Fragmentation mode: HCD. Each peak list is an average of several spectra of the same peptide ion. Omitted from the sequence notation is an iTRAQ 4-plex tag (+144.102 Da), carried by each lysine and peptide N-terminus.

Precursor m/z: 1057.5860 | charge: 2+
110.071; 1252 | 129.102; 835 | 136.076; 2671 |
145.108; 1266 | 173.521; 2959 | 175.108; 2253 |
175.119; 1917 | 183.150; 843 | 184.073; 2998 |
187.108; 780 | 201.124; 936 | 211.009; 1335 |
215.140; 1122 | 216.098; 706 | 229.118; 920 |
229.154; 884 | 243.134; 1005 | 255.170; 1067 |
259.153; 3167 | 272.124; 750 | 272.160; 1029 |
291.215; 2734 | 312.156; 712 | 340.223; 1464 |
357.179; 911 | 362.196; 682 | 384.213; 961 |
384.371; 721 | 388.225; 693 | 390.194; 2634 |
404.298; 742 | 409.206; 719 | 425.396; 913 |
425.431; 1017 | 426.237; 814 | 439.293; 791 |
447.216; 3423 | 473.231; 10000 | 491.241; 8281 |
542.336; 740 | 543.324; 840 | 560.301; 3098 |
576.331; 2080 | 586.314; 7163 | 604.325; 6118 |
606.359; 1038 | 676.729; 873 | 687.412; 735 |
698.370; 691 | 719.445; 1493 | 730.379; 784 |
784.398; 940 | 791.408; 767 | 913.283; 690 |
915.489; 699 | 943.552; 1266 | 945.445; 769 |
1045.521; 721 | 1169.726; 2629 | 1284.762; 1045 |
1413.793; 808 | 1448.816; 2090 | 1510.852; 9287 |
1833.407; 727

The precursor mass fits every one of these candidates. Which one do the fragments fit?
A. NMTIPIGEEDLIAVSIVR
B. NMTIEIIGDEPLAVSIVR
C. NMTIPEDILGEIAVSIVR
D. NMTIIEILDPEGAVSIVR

C, NMTIPEDILGEIAVSIVR. b and y ions that find a matching peak: 7 for A, 6 for B, 11 for C and 7 for D.

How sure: 0.99
Peak labels:
* 175.12 = y(1)
* 943.55 = y(9)
* 1169.73 = y(11)
* 1284.76 = y(12)
* 1413.79 = y(13)
* 1510.85 = y(14)
* 259.15 = b(1)
* 390.19 = b(2)
* 491.24 = b(3)
* 604.33 = b(4)
* 945.45 = b(7)
* 473.23 = b(3)-H2O
* 586.31 = b(4)-H2O
* 362.20 = a(2)
* 576.33 = a(4)
* 187.11 = internal VS
* 201.12 = internal SI
* 215.14 = internal TI
* 229.12 = internal DI
* 243.13 = internal EI
* 145.11 = tag ion